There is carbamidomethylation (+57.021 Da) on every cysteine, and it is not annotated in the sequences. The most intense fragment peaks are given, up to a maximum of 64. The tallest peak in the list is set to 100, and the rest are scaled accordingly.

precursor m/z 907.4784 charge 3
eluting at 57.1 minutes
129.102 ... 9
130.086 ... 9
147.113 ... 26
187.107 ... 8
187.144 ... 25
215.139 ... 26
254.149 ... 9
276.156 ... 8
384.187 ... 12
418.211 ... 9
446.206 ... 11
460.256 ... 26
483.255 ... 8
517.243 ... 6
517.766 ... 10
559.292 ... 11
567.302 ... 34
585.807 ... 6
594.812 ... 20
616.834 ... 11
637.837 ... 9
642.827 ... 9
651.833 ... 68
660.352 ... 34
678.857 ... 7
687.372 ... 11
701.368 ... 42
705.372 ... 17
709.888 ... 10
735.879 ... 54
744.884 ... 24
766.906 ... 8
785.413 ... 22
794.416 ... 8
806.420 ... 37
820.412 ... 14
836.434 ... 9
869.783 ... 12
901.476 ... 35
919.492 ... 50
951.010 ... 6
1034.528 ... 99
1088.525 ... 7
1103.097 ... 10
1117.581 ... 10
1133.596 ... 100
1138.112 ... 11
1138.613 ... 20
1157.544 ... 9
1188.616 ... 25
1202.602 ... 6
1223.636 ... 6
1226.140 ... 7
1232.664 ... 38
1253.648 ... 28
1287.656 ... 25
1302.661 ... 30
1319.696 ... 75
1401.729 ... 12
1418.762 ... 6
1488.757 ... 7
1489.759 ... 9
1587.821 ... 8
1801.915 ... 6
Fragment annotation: {"y1": 147.113, "y2": 276.156, "y5": 705.372, "y6": 806.420, "y7++": 460.256, "y8": 1034.528, "y8++": 517.766, "y9": 1133.596, "y9++": 567.302, "y10": 1232.664, "y10++": 616.834, "y11": 1319.696, "y11++": 660.352, "y12": 1418.762, "y12++": 709.888, "y13++": 766.906, "y17++": 951.010, "y20++": 1138.112, "b4": 446.206, "b5": 517.243, "b7": 820.412, "b10": 1117.581, "b10++": 559.292, "b11": 1188.616, "b11++": 594.812, "b12": 1302.661, "b12++": 651.833, "b13": 1401.729, "b13++": 701.368, "b14": 1488.757, "b14++": 744.884, "b15": 1587.821, "b15++": 794.416, "b17": 1801.915, "b23++": 1287.656, "y1-NH3": 130.086, "y22-NH3++": 1223.636, "b11-H2O++": 585.807, "b12-H2O++": 642.827, "b14-H2O++": 735.879, "b15-H2O++": 785.413, "a1": 129.102, "a4": 418.211, "int(VS)": 187.107, "int(LT-CO)": 187.144, "int(LT)": 215.139, "int(PTAN)": 384.187, "int(PTANV)": 483.255, "y20++ iso1": 1138.613, "b14 iso1": 1489.759}
Matches:
* (carb)-LTGMAFRVPTANVSVVDLTCRLEK (99%)
PTMs: carbamylation on the N-terminus; Theoretical neutral mass: 2719.4149 Da; Precursor error: -0.6 ppm; Intensity explained: 84%; Protein's organism: Homo sapiens; Precursor neutral mass: 2719.413 Da; Order taken from the database: L1-M4, F6-R7, V8-T10, C20-L22

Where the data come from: Source species: Homo sapiens. Cleavage enzyme: trypsin. Fragmentation mode: HCD.